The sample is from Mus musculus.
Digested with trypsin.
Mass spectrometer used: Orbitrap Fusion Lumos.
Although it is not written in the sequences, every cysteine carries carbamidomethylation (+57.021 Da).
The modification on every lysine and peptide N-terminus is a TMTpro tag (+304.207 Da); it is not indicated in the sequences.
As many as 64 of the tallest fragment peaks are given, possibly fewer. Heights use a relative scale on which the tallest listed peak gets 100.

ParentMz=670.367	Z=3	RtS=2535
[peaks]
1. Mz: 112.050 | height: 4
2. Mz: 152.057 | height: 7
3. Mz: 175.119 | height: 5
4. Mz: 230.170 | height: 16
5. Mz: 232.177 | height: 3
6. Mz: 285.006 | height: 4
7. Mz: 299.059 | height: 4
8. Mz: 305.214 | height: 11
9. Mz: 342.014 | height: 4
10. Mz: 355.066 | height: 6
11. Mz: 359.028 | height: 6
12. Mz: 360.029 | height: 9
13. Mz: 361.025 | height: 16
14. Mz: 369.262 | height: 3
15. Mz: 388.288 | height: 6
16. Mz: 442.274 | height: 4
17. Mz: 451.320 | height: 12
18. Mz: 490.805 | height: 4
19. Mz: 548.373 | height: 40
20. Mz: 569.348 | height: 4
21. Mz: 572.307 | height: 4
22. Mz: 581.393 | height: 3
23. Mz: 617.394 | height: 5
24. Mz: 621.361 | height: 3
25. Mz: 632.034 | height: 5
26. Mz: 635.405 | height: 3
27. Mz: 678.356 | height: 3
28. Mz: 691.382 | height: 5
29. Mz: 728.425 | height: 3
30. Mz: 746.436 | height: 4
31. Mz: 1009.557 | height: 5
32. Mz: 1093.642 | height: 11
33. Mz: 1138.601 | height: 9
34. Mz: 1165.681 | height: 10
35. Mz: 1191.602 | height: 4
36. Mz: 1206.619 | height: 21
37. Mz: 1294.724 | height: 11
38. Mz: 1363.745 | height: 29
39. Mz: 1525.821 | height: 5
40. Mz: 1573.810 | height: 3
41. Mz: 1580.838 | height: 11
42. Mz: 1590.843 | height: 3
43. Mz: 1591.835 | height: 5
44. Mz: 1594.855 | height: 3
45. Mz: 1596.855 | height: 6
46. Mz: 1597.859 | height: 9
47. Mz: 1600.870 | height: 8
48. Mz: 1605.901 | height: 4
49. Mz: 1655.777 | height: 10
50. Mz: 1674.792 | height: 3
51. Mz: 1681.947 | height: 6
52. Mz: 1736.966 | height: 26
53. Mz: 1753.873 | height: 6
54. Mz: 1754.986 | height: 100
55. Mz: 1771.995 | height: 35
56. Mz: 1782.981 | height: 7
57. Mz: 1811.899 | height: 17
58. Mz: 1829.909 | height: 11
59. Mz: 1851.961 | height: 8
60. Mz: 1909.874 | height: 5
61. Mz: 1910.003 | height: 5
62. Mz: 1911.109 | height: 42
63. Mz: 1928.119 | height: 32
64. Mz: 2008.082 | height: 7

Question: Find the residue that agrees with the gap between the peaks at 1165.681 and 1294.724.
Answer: The distance between the peaks is 129.043, which fits the residue mass of glutamate (E), 129.043.

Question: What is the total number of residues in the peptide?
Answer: 9 amino acid residues.

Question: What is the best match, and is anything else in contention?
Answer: KNENAES[Phospho]PK
Conf.: 99%

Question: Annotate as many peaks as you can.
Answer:
548.373 → y2
1363.745 → b7-H3PO4
451.320 → y1
305.214 → cleaved tag
1294.724 → b6
1165.681 → b5
617.394 → y3-H3PO4
490.805 → b3^2
746.436 → y4-H3PO4
369.262 → b1^2